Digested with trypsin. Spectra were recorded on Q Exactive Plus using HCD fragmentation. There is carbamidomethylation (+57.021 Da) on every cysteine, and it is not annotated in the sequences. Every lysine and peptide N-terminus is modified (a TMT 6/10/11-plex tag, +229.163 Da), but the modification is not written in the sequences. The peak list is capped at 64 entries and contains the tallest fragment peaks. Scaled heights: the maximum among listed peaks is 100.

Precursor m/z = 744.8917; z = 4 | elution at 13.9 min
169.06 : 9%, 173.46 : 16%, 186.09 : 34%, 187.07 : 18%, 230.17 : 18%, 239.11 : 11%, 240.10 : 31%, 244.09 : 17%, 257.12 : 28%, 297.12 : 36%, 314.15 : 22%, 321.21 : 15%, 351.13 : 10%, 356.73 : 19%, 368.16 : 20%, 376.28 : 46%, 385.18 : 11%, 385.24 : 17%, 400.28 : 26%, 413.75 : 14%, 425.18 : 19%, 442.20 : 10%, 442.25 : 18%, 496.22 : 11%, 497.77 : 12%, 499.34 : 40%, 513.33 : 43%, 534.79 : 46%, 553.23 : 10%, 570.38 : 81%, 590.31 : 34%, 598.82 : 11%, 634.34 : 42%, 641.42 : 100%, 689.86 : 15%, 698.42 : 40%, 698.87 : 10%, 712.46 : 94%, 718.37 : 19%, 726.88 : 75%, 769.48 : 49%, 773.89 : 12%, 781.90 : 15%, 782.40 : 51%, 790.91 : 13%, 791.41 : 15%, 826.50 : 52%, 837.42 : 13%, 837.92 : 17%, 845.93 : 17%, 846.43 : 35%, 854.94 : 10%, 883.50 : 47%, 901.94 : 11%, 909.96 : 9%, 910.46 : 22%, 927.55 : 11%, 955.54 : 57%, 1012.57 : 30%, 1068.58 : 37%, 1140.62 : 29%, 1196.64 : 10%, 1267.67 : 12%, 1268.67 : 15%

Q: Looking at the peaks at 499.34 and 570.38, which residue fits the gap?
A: The observed gap, 71.04, agrees with the residue mass of alanine (A), 71.04.

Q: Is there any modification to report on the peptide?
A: None.

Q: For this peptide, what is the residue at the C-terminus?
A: The residue is lysine (K).

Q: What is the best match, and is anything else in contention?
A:
- AVVAAAGGEGQQQQGQAQGQGQGQHK (confidence 99%)

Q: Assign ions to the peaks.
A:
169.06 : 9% internal GE-H2O, 173.46 : 16% none, 186.09 : 34% internal GQ, 187.07 : 18% internal GE, 230.17 : 18% tag ion, 239.11 : 11% none, 240.10 : 31% none, 244.09 : 17% internal GGE, 257.12 : 28% internal QQ, 297.12 : 36% none, 314.15 : 22% internal GQQ, 321.21 : 15% none, 351.13 : 10% none, 356.73 : 19% none, 368.16 : 20% none, 376.28 : 46% y1, 385.18 : 11% internal QQQ, 385.24 : 17% none, 400.28 : 26% b2, 413.75 : 14% none, 425.18 : 19% none, 442.20 : 10% internal GQQQ, 442.25 : 18% y6++, 496.22 : 11% none, 497.77 : 12% y7-NH3++, 499.34 : 40% b3, 513.33 : 43% y2, 534.79 : 46% y8++, 553.23 : 10% none, 570.38 : 81% b4, 590.31 : 34% y9-NH3++, 598.82 : 11% y9++, 634.34 : 42% y10++, 641.42 : 100% b5, 689.86 : 15% y11-NH3++, 698.42 : 40% y4, 698.87 : 10% none, 712.46 : 94% b6, 718.37 : 19% y12-NH3++, 726.88 : 75% y12++, 769.48 : 49% b7, 773.89 : 12% none, 781.90 : 15% none, 782.40 : 51% y13-NH3++, 790.91 : 13% y13++, 791.41 : 15% y13++ isotope, 826.50 : 52% b8, 837.42 : 13% none, 837.92 : 17% none, 845.93 : 17% none, 846.43 : 35% y14-NH3++, 854.94 : 10% y14++, 883.50 : 47% y6, 901.94 : 11% none, 909.96 : 9% none, 910.46 : 22% y15-NH3++, 927.55 : 11% a9, 955.54 : 57% b9, 1012.57 : 30% b10, 1068.58 : 37% y8, 1140.62 : 29% b11, 1196.64 : 10% y9, 1267.67 : 12% y10, 1268.67 : 15% b12